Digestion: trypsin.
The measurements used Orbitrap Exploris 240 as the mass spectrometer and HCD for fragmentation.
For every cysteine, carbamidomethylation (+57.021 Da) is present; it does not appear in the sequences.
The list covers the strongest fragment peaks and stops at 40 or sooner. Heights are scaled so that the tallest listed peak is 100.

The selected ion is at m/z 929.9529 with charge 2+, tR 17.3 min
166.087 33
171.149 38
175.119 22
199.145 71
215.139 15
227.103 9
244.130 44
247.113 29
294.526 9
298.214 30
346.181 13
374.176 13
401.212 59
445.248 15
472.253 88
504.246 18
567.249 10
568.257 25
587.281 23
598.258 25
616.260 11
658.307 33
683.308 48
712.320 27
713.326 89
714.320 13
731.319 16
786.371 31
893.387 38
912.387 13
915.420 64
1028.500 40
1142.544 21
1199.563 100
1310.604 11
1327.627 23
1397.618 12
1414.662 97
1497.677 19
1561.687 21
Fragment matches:
171.149,a2+
175.119,y1+
199.145,b2+
227.103,int. PE
247.113,int. VM[+15.9949]
298.214,b3+
346.181,int. VVM[+15.9949]
401.212,y3+
445.248,b4+
472.253,y4+
587.281,y5+
658.307,y6+
786.371,y7+
915.420,y8+
1028.500,y9+
1142.544,y10+
1199.563,y11+
1310.604,y12-NH3+
1327.627,y12+
1397.618,y13-NH3+
1414.662,y13+
1561.687,y14+
Call: VVVM[+15.9949]SQGNIEQADAPER [0.99]
Chemical formula: C76H127N23O29S; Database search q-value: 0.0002; Neutral mass: 1857.891 Da; Stretches of unproven order: P15-E16